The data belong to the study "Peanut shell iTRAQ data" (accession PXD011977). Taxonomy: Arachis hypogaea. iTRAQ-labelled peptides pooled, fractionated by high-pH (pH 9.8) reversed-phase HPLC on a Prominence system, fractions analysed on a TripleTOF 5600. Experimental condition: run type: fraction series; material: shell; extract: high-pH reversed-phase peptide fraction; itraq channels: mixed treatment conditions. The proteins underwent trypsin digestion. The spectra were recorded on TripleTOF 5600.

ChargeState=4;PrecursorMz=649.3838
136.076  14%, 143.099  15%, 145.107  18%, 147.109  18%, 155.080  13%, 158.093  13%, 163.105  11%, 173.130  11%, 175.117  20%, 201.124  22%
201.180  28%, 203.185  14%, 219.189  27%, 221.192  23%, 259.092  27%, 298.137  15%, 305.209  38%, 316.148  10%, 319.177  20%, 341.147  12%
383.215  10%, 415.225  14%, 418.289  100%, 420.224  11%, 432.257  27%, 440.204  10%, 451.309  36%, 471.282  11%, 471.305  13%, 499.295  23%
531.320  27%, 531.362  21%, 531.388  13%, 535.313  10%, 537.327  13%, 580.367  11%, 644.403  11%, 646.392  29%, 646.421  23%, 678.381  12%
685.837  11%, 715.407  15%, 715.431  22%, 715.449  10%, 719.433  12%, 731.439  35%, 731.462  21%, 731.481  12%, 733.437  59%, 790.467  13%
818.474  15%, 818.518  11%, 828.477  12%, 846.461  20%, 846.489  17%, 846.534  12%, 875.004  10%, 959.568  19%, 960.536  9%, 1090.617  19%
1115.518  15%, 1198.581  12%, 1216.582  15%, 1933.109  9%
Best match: (itraq8)-LLDSIEDLK(itraq8)LDSIVLGSR
Reliability: 99%
PTMs: an iTRAQ 8-plex tag on the N-terminus and an iTRAQ 8-plex tag on K9; Precursor mass error: -3.5 ppm; Explained intensity: 42%; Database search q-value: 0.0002; Order taken from the database: D3-S4, E6-K9, G16-S17
Interpreted peaks: 158.093 y1-17; 175.117 y1; 298.137 internal-LDS-18; 305.209 intact tag; 316.148 internal-LDS; 319.177 y3; 415.225 y4-17; 418.289 b1; 432.257 y4; 471.282 y9-18^2+; 531.320 y5; 531.388 b2; 644.403 y6; 715.431 b4-18; 731.439 y7; 733.437 b4; 846.461 y8; 846.534 b5; 875.004 y13^2+; 959.568 y9; 1933.109 b12-18